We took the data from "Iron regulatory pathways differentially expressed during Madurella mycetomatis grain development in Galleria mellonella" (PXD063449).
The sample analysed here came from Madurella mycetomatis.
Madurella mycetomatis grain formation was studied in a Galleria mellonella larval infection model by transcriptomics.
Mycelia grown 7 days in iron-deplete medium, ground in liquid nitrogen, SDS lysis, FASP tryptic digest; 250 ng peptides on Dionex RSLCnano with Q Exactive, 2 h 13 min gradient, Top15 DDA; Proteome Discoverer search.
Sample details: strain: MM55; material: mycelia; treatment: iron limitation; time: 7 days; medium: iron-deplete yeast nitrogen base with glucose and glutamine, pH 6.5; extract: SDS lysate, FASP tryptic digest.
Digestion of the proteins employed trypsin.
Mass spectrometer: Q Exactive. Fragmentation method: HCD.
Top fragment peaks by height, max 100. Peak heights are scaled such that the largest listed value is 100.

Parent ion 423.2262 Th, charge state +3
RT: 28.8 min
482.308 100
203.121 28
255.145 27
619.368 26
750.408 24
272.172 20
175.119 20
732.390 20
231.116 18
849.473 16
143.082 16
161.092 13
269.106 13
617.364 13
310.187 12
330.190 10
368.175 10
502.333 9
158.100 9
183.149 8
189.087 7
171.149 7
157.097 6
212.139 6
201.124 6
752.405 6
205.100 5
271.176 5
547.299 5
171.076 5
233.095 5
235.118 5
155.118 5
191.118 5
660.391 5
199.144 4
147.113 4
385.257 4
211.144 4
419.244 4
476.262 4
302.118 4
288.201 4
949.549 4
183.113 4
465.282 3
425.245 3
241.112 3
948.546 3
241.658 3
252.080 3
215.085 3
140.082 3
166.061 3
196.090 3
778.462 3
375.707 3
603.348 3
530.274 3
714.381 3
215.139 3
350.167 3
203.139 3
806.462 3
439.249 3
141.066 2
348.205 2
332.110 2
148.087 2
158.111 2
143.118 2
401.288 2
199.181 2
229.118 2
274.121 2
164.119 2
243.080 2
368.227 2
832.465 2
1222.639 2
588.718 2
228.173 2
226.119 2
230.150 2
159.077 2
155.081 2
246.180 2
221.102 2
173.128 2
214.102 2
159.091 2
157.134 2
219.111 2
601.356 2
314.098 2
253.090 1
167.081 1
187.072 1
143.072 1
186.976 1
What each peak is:
y1: 175.119
y2: 272.172
y3: 385.257
y4: 482.308
y4(2+): 241.658
y5: 619.368
y5(2+): 310.187
y6: 750.408
y6(2+): 375.707
y7: 849.473
y7(2+): 425.245
y8: 948.546
b2: 189.087
y2-17: 255.145
y3-17: 368.227
y4-17: 465.282
b2-18: 171.076
b3-18: 302.118
a2: 161.092
int. VV-28: 171.149
int. PL-28: 183.149
int. VV: 199.144
int. MV-28: 203.121
int. TM-28: 205.100
int. PL: 211.144
int. TM-18: 215.085
int. MV: 231.116
int. TM: 233.095
int. HP: 235.118
int. MH-28: 241.112
int. MH: 269.106
int. HPL: 348.205
int. VMH: 368.175
y8 isotope: 949.549
Rank 1: STMVVMHPLPR
Reliability: 0.99
PTMs: none | Mass error: -0.7 ppm | Backbone bonds with an ion: 9 of 10 | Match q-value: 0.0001 | Order not fixed by the main ion series: S1-T2